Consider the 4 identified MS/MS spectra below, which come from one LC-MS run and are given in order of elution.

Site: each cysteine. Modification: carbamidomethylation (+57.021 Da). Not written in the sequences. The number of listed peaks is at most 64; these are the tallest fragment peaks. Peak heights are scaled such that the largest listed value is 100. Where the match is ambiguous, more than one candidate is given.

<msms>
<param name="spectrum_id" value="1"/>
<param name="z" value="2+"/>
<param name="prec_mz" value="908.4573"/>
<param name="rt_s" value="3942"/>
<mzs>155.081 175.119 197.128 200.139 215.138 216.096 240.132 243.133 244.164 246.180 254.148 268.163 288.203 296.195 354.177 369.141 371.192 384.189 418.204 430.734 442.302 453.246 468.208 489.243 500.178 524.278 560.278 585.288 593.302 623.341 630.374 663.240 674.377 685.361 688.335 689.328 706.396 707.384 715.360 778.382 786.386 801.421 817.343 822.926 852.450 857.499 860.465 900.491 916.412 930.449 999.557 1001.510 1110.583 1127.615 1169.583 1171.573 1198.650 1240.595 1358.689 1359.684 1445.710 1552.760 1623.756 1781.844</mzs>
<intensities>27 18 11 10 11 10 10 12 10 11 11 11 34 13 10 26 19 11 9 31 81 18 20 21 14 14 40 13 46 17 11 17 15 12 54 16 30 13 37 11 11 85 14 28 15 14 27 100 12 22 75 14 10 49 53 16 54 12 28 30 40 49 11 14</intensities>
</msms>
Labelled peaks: 175.119: y1, 418.204: y3, 489.243: y4, 560.278: y5, 688.335: y6, 801.421: y7, 900.491: y8, 999.557: y9, 1127.615: y10, 1198.650: y11, 1358.689: y12, 1445.710: y13, 243.133: b2, 371.192: b3, 817.343: b7, 916.412: b8, 778.382: y14-H2O(2+), 1623.756: b15-H2O, 215.138: a2, 216.096: internal-QS, 1359.684: y12 iso1
Candidate sequences:
  LEQSCAQVVLQAANER: almost certain
Molecular formula: C74H126N24O27S
Explained intensity: 44%

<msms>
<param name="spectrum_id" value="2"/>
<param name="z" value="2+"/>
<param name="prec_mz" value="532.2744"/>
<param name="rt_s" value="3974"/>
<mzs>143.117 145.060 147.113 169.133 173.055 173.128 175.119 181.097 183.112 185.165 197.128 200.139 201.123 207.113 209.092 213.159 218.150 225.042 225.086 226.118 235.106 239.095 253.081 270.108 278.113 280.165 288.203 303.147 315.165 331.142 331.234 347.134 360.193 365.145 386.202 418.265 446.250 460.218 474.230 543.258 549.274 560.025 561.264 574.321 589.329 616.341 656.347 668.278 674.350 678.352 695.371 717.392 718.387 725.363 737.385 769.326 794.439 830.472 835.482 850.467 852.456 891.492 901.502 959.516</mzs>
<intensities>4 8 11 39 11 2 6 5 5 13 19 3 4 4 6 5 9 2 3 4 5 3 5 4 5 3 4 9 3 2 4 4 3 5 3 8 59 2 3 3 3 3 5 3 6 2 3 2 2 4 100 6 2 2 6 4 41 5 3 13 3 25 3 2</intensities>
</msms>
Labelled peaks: 147.113: y1, 218.150: y2, 331.234: y3, 418.265: y4, 695.371: y6, 794.439: y7, 891.492: y8, 446.250: y8(2+), 173.055: b1, 270.108: b2, 200.139: y2-H2O, 201.123: y2-NH3, 145.060: a1, 169.133: internal-PV-CO, 197.128: internal-PV, 278.113: internal-YN, 315.165: internal-NSL, 347.134: internal-YNS-H2O, 360.193: internal-PVY, 365.145: internal-YNS, 386.202: internal-NSLA, 474.230: internal-PVYN, 561.264: internal-PVYNS, 674.350: internal-PVYNSL
Candidate sequences:
  (carb)-EPVYNSLAK: almost certain
Molecular formula: C47H74N12O16
Explained intensity: 69%

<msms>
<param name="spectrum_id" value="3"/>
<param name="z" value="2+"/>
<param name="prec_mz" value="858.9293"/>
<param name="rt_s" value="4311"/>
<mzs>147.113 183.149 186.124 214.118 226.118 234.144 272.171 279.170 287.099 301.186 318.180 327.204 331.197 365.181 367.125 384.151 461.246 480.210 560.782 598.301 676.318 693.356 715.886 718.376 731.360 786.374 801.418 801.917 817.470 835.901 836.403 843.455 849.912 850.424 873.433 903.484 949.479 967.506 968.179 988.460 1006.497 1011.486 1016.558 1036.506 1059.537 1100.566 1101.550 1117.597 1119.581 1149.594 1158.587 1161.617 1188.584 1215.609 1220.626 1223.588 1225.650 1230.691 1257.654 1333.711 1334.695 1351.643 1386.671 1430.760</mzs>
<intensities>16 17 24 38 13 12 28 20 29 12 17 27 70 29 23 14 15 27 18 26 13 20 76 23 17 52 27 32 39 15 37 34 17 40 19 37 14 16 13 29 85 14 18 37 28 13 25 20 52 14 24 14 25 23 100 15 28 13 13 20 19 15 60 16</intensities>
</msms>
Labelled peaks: 147.113: y1, 234.144: y2, 331.197: y3, 731.360: y6, 1006.497: y8, 1119.581: y9, 1220.626: y10, 1333.711: y11, 1430.760: y12, 715.886: y12(2+), 801.418: y14(2+), 287.099: b3, 384.151: b4, 1386.671: b12, 367.125: b4-NH3, 480.210: b5-NH3, 693.356: b7-H2O, 850.424: parent-NH3(2+), 801.917: y14(2+) iso1
Candidate sequences:
  N(deam)GNPITIFQERDPSK: highly likely
Molecular formula: C74H117N21O26
Explained intensity: 42%

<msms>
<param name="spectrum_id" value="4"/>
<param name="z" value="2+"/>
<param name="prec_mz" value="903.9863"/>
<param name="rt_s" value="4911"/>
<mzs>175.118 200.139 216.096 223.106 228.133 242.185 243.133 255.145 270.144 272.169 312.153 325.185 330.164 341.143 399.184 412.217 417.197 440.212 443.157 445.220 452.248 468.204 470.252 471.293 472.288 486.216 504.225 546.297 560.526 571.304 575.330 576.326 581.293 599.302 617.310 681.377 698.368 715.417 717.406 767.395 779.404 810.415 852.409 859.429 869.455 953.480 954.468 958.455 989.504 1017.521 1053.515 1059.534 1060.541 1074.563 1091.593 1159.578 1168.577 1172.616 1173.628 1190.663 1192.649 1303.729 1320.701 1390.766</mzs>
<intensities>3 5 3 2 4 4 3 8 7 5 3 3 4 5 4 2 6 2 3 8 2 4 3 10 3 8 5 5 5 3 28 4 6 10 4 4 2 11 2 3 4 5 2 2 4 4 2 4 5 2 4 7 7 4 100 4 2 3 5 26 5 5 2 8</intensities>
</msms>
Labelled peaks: 175.118: y1, 681.377: y6, 810.415: y7, 1091.593: y10, 546.297: y10(2+), 1190.663: y11, 1303.729: y12, 1390.766: y13, 417.197: b4, 504.225: b5, 617.310: b6, 1074.563: y10-NH3, 1173.628: y11-NH3, 270.144: b3-H2O, 399.184: b4-H2O, 486.216: b5-H2O, 599.302: b6-H2O, 698.368: b7-H2O, 243.133: internal-IQ(deam), 312.153: internal-SIQ(deam)-H2O, 330.164: internal-SIQ(deam)
Candidate sequences:
  SSIQ(deam)SIVPALEIANAHR: highly likely
Molecular formula: C78H131N23O26
Explained intensity: 52%

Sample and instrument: Sample: Homo sapiens. Sample details: strain: NB4; material: cells; medium: RPMI-1640; method: label-free nanoLC-MS/MS, Q Exactive, Top10 HCD. Peptides were fragmented with HCD.